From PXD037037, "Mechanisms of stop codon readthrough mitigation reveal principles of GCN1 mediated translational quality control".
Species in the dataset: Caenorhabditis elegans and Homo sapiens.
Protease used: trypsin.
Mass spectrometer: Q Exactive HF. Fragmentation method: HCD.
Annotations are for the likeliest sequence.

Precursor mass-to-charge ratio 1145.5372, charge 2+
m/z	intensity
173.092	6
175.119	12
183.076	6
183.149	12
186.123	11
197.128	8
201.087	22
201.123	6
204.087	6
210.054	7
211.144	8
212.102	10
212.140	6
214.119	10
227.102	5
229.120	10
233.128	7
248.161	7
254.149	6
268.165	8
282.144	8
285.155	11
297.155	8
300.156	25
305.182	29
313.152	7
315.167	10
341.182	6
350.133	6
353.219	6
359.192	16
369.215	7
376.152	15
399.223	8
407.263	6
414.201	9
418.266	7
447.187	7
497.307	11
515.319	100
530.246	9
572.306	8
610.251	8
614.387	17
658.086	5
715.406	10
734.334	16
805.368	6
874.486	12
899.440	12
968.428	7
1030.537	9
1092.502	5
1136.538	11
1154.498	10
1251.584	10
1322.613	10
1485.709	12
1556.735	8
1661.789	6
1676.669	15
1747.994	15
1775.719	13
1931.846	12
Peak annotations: 248.161 y2 +TK, 305.182 y3 +G, 418.266 y4 +I, 515.319 y5 +P, 614.387 y6 +V, 1251.584 y11, 1322.613 y12 +A, 1485.709 y13 +Y, 1556.735 y14 +A, 1931.846 y17 +PYD, 359.192 b3 +KTE, 734.334 b6 +PYD, 805.368 b7 +A, 968.428 b8 +Y, 1154.498 b10 +AD, 1676.669 b14, 1775.719 b15 +V, 497.307 y5-18, 212.140 b2-18, 341.182 b3-18, 1136.538 precursor-18^2+, 183.149 int(PI-28), 197.128 int(VP), 211.144 int(PI), 227.102 int(EP), 268.165 int(PIG), 350.133 int(YDA), 369.215 int(PIGT), 376.152 int(PYD), 447.187 int(PYDA), 610.251 int(PYDAY)
Best hit: KTEPYDAYADMEFDVPIGTK, 0.99
Mods: none; Theoretical neutral mass: 2289.0511 Da; Precursor mass error: +3.8 ppm; Share of listed intensity explained: 57%; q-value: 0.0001; Observed mass: 2289.060 Da; Residues whose order the peaks leave open: K1-E3, P4-D6, M11-D14, T19-K20